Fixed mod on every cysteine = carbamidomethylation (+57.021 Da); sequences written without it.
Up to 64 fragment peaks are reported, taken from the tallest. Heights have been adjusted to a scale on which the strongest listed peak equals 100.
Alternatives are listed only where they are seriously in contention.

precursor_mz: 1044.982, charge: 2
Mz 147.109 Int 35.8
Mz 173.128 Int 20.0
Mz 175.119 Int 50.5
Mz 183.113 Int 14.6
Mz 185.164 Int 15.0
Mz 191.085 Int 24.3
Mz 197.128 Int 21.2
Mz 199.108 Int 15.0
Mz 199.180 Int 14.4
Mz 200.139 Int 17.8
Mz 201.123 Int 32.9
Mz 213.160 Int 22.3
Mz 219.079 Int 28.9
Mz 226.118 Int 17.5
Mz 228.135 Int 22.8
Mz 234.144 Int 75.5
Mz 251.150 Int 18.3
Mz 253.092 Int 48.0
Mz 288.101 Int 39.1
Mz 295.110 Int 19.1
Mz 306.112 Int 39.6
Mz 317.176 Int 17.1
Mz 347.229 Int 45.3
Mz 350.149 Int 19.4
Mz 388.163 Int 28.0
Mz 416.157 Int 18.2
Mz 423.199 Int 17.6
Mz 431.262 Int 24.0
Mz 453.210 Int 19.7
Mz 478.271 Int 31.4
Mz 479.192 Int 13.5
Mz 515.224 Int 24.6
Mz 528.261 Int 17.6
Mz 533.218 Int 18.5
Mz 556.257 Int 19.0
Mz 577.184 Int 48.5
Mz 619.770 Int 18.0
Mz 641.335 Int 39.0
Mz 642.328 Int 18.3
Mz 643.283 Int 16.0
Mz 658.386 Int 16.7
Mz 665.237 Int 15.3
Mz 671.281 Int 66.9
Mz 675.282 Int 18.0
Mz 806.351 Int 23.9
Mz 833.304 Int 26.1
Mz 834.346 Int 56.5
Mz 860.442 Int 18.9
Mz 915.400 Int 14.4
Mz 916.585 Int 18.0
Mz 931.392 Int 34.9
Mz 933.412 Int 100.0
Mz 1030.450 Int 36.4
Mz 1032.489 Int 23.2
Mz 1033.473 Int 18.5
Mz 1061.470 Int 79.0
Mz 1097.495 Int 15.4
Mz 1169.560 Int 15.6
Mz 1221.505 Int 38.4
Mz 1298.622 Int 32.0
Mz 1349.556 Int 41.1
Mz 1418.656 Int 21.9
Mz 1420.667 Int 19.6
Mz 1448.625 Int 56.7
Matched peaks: 933.412 (b8) | 1061.470 (b9) | 234.144 (y2) | 671.281 (b6) | 1448.625 (b12) | 834.346 (b7) | 253.092 (internal HD) | 347.229 (y3) | 1349.556 (b11) | 306.112 (b3) | 288.101 (b3-H2O) | 641.335 (y5) | 1221.505 (b10) | 201.123 (internal SI) | 478.271 (y4) | 219.079 (b2) | 388.163 (internal VQC) | 515.224 (internal HDYV) | 191.085 (a2) | 806.351 (b13++) | 228.135 (internal VQ) | 173.128 (internal SI-CO) | 453.210 (internal SIHD) | 295.110 (internal YM) | 556.257 (b5) | 1033.473 (a9) | 251.150 (internal IH) | 416.157 (internal HDY) | 675.282 (b11++) | 200.139 (internal VQ-CO) | 528.261 (a5) | 643.283 (a6) | 183.113 (internal SI-H2O) | 915.400 (b8-H2O)
Possible sequences:
  SMSIHDYVQCQVYMLSK 0.99
Elemental formula: C90H141N23O28S3
Share of listed intensity explained: 63%
Backbone bonds with an ion: 13 of 16
From protein: Elongation factor Tu (G4V780)
Order not shown by the fragments: S1-M2, I4-H5, S16-K17

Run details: Sample from Schistosoma mansoni. Recorded for this sample: material: male head; time: adult, 45 days after mouse infection; sex: male. Digestion protease: trypsin.